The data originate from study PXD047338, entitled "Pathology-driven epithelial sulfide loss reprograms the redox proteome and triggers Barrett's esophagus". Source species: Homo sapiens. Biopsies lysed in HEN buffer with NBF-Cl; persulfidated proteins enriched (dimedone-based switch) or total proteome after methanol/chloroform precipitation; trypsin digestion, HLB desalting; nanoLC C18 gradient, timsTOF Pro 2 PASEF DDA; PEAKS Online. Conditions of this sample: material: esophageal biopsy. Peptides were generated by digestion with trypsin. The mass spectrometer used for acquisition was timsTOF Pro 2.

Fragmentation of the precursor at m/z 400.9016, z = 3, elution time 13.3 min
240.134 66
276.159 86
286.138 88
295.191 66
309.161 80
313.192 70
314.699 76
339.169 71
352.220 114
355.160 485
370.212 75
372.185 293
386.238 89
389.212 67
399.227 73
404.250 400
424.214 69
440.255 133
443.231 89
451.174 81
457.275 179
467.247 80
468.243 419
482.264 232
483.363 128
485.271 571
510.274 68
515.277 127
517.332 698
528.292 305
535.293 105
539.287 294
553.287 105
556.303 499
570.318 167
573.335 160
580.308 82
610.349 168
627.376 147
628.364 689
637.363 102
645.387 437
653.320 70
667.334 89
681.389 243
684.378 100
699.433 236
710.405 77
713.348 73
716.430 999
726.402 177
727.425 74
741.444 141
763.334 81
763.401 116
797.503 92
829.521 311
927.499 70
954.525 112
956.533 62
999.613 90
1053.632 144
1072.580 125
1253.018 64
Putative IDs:
  KENIAQLKEK - 99%
Elemental formula: C52H93N15O17
Backbone bonds with an ion: 7 of 9
Residues whose order the peaks leave open: E2-N3, E9-K10
Ions assigned: 240.134 -> b2-H2O, 276.159 -> y2, 355.160 -> b3-NH3, 372.185 -> b3, 386.238 -> y3-H2O, 399.227 -> b7 2+, 404.250 -> y3, 457.275 -> a4, 468.243 -> b4-NH3, 485.271 -> b4, 517.332 -> y4, 528.292 -> y9-NH3 2+, 539.287 -> b5-NH3, 556.303 -> b5, 627.376 -> y5-H2O, 628.364 -> y5-NH3, 645.387 -> y5, 667.334 -> b6-NH3, 684.378 -> b6, 716.430 -> y6, 829.521 -> y7, 1072.580 -> y9